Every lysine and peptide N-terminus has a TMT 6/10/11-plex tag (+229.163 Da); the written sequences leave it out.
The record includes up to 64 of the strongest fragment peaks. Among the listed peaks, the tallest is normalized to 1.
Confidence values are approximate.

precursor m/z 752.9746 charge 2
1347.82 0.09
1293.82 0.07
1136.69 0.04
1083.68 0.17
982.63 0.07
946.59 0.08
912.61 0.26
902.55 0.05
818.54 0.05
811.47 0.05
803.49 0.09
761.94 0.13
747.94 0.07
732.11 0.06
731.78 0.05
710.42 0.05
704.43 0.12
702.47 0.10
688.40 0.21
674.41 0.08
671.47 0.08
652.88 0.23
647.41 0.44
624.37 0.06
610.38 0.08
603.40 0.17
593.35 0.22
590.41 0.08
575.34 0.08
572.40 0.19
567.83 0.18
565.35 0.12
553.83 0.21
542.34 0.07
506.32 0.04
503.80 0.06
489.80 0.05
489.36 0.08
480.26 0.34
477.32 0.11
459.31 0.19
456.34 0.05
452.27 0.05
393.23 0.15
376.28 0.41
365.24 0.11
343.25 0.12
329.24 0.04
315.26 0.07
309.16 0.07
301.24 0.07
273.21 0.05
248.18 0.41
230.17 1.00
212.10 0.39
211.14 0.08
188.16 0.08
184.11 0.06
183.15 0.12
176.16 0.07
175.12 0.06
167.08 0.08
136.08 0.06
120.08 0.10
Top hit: YSLPIVNLK (secure, 99%)
Theoretical neutral mass: 1503.9430 Da | Precursor mass error: -5.6 ppm | Explained intensity: 38%
Fragment annotation:
| m/z | ion |
|---|---|
| 136.08 | imm(Y) |
| 230.17 | intact tag |
| 365.24 | a1 |
| 376.28 | y1 |
| 393.23 | b1 |
| 452.27 | a2 |
| 480.26 | b2 |
| 489.36 | y2 |
| 565.35 | a3 |
| 575.34 | b3-H2O |
| 593.35 | b3 |
| 603.40 | y3 |
| 702.47 | y4 |
| 803.49 | b5 |
| 902.55 | b6 |
| 912.61 | y6 |

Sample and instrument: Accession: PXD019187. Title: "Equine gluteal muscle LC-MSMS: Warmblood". Sample organism: Equus caballus. Recorded for this sample: strain: Warmblood; material: gluteus medius muscle; mixed groups: myofibrillar myopathy and control horses in one TMT10 set; extract: RIPA buffer protein extract, tryptic peptides. Protease used: trypsin. Run on Q Exactive HF.